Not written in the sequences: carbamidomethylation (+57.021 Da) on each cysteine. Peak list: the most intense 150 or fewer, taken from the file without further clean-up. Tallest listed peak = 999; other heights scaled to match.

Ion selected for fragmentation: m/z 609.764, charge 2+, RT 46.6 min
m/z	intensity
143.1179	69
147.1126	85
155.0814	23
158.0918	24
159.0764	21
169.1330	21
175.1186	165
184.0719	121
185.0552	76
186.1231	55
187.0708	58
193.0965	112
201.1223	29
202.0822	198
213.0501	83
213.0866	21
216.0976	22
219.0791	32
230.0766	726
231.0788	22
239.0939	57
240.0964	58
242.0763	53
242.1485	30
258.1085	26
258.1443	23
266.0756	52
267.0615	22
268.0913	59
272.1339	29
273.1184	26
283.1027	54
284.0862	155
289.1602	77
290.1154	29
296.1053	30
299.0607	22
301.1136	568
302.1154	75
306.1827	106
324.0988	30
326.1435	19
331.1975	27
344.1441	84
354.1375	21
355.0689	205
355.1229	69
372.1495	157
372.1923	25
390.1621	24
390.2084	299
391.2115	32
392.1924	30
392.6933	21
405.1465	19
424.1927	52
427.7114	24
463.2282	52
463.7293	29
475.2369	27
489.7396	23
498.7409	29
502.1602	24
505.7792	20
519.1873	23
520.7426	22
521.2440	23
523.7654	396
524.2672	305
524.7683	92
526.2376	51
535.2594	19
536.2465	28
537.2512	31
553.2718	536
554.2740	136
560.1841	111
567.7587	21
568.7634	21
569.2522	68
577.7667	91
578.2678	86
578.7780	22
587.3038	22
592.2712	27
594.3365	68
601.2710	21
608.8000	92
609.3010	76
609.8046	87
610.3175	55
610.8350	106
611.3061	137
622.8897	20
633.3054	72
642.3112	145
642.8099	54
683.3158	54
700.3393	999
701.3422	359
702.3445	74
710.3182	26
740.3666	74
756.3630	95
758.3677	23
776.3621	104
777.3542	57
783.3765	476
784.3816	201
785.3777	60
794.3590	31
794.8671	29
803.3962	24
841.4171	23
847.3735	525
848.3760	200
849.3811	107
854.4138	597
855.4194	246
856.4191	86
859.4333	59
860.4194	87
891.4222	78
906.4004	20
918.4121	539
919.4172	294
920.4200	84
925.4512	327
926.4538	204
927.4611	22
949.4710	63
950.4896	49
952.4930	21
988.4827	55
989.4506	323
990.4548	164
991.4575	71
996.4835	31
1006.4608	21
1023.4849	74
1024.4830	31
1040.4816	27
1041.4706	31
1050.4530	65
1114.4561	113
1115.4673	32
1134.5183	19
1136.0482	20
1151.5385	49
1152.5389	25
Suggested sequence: NDAAM[Oxidation]FYTNR (99%)
Elemental formula: C51H75N15O18S
Theoretical neutral mass: 1217.5135 Da
Matched intensity: 65%
Order taken from the database: N1-D2
Assignments: 158.0918 -> y1-17, 159.0764 -> internal-DA-28, 175.1186 -> y1, 187.0708 -> internal-DA, 202.0822 -> a2, 213.0501 -> b2-17, 216.0976 -> internal-TN, 219.0791 -> internal-AM[Oxidation], 230.0766 -> b2, 231.0788 -> b2 M+1, 258.1085 -> internal-DAA, 272.1339 -> y2-17, 273.1184 -> a3, 283.1027 -> b3-18, 284.0862 -> b3-17, 289.1602 -> y2, 290.1154 -> internal-AAM[Oxidation], 301.1136 -> b3, 302.1154 -> b3 M+1, 354.1375 -> b4-18, 355.1229 -> b4-17, 372.1495 -> b4, 390.2084 -> y3, 391.2115 -> y3 M+1, 392.1924 -> y6-64^2, 392.6933 -> y6-64^2 M+1, 424.1927 -> y6^2, 502.1602 -> b5-17, 519.1873 -> b5, 535.2594 -> y4-18, 536.2465 -> y4-17, 553.2718 -> y4, 554.2740 -> y4 M+1, 577.7667 -> parent-64^2, 578.2678 -> parent-64^2 M+1, 683.3158 -> y5-17, 700.3393 -> y5, 701.3422 -> y5 M+1, 702.3445 -> y5 M+2, 783.3765 -> y6-64, 784.3816 -> y6-64 M+1, 785.3777 -> y6-64 M+2, 847.3735 -> y6, 848.3760 -> y6 M+1, 849.3811 -> y6 M+2, 854.4138 -> y7-64, 855.4194 -> y7-64 M+1, 856.4191 -> y7-64 M+2, 918.4121 -> y7, 919.4172 -> y7 M+1, 920.4200 -> y7 M+2, 925.4512 -> y8-64, 926.4538 -> y8-64 M+1, 927.4611 -> y8-64 M+2, 989.4506 -> y8, 990.4548 -> y8 M+1, 991.4575 -> y8 M+2, 1040.4816 -> y9-64

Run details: Species of origin: Homo sapiens. Recorded for this sample: strain: NB4; material: cells; medium: RPMI-1640; method: label-free nanoLC-MS/MS, Q Exactive, Top10 HCD. Dissociation method: HCD.